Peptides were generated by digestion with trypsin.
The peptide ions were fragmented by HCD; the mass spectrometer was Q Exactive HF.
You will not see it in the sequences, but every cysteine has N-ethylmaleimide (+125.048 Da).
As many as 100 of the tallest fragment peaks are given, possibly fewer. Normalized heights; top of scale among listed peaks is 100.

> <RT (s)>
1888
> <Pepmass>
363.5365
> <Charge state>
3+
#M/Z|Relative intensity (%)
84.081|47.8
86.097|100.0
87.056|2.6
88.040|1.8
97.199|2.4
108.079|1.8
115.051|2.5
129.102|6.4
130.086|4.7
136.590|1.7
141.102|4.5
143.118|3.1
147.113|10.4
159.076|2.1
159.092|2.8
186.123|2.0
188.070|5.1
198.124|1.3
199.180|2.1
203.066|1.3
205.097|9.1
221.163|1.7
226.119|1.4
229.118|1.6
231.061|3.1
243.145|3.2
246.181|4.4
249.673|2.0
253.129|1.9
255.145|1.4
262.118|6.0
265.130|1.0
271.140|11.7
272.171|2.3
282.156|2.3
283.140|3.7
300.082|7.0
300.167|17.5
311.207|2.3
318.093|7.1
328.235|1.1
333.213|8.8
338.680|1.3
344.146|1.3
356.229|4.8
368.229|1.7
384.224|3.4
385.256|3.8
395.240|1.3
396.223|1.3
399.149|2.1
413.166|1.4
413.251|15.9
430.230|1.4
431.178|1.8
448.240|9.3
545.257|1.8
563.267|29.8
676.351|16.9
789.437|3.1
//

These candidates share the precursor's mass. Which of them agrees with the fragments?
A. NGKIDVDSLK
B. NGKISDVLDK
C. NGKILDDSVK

Answer: C, NGKILDDSVK. Tally of matched b and y ions: 6 for A, 6 for B and 10 for C.

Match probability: 95%
Annotation: 84.081 = imm(K-NH3) | 86.097 = imm(L/I) | 87.056 = a1 | 88.040 = imm(D) | 129.102 = y1-H2O | 130.086 = y1-NH3 | 147.113 = y1 | 186.123 = int(GK) | 198.124 = b4-H2O^2+ | 203.066 = int(DS) | 229.118 = int(LD) | 231.061 = int(DD) | 246.181 = y2 | 272.171 = a3 | 282.156 = b3-H2O | 283.140 = b3-NH3 | 300.082 = int(DDS-H2O) | 300.167 = b3 | 318.093 = int(DDS) | 333.213 = y3 | 338.680 = y6^2+ | 344.146 = int(LDD) | 385.256 = a4 | 395.240 = b4-H2O | 396.223 = b4-NH3 | 413.251 = b4 | 430.230 = y4-H2O | 431.178 = int(LDDS) | 448.240 = y4 | 545.257 = y5-H2O | 563.267 = y5 | 676.351 = y6 | 789.437 = y7